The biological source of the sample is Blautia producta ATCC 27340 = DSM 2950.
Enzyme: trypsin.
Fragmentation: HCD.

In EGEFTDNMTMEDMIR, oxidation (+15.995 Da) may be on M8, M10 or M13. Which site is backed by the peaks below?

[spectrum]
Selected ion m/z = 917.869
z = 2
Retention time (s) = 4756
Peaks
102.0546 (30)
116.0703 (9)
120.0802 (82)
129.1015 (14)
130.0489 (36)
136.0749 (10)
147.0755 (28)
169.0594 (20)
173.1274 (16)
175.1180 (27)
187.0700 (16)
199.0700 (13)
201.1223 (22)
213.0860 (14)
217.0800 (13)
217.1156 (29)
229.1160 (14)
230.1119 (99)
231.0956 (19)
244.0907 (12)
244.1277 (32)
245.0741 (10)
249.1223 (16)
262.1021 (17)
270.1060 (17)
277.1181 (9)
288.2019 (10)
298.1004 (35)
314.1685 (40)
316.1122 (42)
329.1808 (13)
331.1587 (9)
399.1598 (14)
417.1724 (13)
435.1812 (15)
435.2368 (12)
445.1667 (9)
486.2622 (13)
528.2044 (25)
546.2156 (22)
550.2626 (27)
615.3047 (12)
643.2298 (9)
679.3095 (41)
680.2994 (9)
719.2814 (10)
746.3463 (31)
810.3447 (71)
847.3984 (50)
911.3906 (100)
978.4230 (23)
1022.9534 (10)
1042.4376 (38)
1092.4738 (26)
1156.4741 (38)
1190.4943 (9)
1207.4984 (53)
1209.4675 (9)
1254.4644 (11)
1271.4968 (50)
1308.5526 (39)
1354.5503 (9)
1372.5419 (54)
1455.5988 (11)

The observation of y3 at 435.2368, y4 at 550.2626 and y5 at 679.3095 is consistent with M13 and inconsistent with M10. ion(s): y5 at 679.3095, y6 at 810.3447 and y7 at 911.3906 | fits: M13 | does not fit: M8. Assigned site M13: EGEFTDNMTMEDM[Oxidation]IR.

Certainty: 99%
Assigned peaks:
m/z 911.3906: y7
m/z 120.0802: imm(F)
m/z 810.3447: y6
m/z 1372.5419: y11
m/z 1207.4984: y10-CH4SO
m/z 1271.4968: y10
m/z 847.3984: y7-CH4SO
m/z 316.1122: b3
m/z 679.3095: y5
m/z 1308.5526: y11-CH4SO
m/z 1156.4741: y9
m/z 1042.4376: y8
m/z 298.1004: b3-H2O
m/z 746.3463: y6-CH4SO
m/z 102.0546: a1
m/z 175.1180: y1
m/z 550.2626: y4
m/z 1092.4738: y9-CH4SO
m/z 546.2156: b5-H2O
m/z 169.0594: b2-H2O
m/z 249.1223: int. FT
m/z 187.0700: b2
m/z 199.0700: int. TD-H2O
m/z 486.2622: y4-CH4SO
m/z 217.0800: int. TD
m/z 615.3047: y5-CH4SO
m/z 435.2368: y3
m/z 1254.4644: y10-NH3
m/z 288.2019: y2
m/z 245.0741: int. ED
m/z 277.1181: int. EF
m/z 445.1667: b4-H2O